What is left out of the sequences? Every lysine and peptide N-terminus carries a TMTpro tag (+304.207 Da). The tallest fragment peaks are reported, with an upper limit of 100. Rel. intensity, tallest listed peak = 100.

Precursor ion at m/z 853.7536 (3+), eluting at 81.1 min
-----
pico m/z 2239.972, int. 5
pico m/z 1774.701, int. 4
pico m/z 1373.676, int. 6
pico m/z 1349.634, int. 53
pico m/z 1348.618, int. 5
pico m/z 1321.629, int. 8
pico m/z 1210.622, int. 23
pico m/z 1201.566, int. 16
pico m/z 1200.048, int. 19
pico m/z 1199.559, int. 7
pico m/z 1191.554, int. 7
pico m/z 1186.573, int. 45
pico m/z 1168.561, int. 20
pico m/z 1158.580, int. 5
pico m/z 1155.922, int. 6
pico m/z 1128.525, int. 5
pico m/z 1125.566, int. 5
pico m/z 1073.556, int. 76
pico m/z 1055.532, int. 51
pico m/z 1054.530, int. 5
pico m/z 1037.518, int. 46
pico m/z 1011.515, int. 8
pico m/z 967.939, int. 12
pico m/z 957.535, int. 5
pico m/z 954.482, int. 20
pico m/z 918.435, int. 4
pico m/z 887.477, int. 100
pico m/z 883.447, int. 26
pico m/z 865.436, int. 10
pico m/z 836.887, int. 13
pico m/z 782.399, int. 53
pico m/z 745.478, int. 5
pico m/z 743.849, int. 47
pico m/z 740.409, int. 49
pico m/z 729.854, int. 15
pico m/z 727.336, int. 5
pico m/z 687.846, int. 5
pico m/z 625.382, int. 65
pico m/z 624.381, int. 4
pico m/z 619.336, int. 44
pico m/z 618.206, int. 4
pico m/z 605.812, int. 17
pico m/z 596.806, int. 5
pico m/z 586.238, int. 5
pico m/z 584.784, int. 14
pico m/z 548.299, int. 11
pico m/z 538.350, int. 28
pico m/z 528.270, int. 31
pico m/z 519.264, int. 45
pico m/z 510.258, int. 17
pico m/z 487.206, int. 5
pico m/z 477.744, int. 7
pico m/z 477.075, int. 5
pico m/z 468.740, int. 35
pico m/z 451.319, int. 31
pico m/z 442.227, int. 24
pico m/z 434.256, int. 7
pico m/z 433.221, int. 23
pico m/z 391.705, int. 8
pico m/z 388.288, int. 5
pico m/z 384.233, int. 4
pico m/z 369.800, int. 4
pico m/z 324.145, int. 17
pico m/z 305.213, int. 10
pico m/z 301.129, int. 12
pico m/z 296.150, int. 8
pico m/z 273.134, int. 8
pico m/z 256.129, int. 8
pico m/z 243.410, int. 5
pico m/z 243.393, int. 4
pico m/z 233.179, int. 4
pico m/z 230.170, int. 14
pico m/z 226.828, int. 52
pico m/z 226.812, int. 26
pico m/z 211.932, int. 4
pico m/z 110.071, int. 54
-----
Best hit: ENAYTATMYHWFDSSK (confidence 99%)
Share of listed intensity explained: 67%
Bonds covered: 15 of 15
Protein match: Dihydroflavonol-4-reductase (dfrA, Q6MRE5)
Position in protein: 284-299
Species: Bdellovibrio bacteriovorus
Measured neutral mass: 2558.239 Da
Residues whose order the peaks leave open: none
Peak annotations: {"y5+": 887.477, "y6+": 1073.556, "y3+": 625.382, "H immonium": 110.071, "b4+": 782.399, "b9+": 1349.634, "b7+": 1055.532, "y4+": 740.409, "b10++": 743.849, "b7-H2O+": 1037.518, "b8+": 1186.573, "b3+": 619.336, "y1+": 451.319, "y2+": 538.350, "b5+": 883.447, "y7+": 1210.622, "b8-H2O+": 1168.561, "b6+": 954.482, "y7++": 605.812, "internal HW": 324.145, "b11++": 836.887, "internal YH": 301.129, "b13++": 967.939, "b2+": 548.299, "cleaved tag": 305.213, "b5-H2O+": 865.436, "internal HW-CO": 296.150, "internal YH-CO": 273.134, "b1+": 434.256, "y8+": 1373.676, "a8+": 1158.580, "internal HWFD": 586.238, "y7-H2O++": 596.806, "internal YHW": 487.206}

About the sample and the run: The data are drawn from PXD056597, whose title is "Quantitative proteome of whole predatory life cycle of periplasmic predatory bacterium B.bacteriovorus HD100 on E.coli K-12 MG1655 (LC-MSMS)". In terms of species, the sample is from Bdellovibrio bacteriovorus HD100. Sample conditions: strain: HD100 and K-12 MG1655; material: cell pellet; genotype: wild type; medium: Ca/HEPES buffer. The protein sample was treated with trypsin for digestion. Instrument used: Orbitrap Fusion Lumos.